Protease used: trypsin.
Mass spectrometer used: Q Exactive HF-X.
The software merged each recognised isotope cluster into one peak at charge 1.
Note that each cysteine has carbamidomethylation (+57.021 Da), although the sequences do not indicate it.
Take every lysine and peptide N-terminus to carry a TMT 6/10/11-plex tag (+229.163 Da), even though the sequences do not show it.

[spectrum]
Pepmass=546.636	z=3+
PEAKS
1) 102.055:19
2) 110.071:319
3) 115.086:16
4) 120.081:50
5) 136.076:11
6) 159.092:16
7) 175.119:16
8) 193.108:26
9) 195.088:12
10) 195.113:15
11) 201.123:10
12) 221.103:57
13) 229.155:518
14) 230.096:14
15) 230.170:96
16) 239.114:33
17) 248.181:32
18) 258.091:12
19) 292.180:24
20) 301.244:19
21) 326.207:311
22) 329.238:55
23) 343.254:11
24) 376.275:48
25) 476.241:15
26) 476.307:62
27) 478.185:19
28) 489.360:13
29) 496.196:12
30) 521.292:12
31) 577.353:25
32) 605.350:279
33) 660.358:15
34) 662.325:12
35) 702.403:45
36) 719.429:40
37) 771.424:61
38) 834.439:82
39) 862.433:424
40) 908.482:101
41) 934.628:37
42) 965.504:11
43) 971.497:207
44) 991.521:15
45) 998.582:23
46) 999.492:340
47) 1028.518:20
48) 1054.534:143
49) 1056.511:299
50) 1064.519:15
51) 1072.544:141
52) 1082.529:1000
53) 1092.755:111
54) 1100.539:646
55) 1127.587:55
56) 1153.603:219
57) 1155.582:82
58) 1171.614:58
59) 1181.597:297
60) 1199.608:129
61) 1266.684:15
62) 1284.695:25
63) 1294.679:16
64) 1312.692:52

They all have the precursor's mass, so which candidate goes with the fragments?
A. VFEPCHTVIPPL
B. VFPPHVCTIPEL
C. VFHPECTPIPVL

Choice A, VFEPCHTVIPPL. b and y ions matched: 11 for A, 2 for B and 4 for C.

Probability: 99%
Peak annotations: 229.155 is y2 +PL; 326.207 is y3 +P; 329.238 is b1 +V; 476.307 is b2 +F; 605.350 is b3 +E; 702.403 is b4 +P; 862.433 is b5 +C; 999.492 is b6 +H; 1100.539 is b7 +T; 1199.608 is b8 +V; 1312.692 is b9 +I; 1082.529 is b7-H2O; 1181.597 is b8-H2O; 1294.679 is b9-H2O; 301.244 is a1; 577.353 is a3; 834.439 is a5; 971.497 is a6; 1072.544 is a7; 1171.614 is a8; 1284.695 is a9; 195.113 is internal PP; 201.123 is internal TV; 221.103 is internal HT-H2O; 230.096 is internal PC-CO; 239.114 is internal HT; 258.091 is internal PC; 496.196 is internal PCHT; 102.055 is immonium E; 110.071 is immonium H; 120.081 is immonium F; 230.170 is tag ion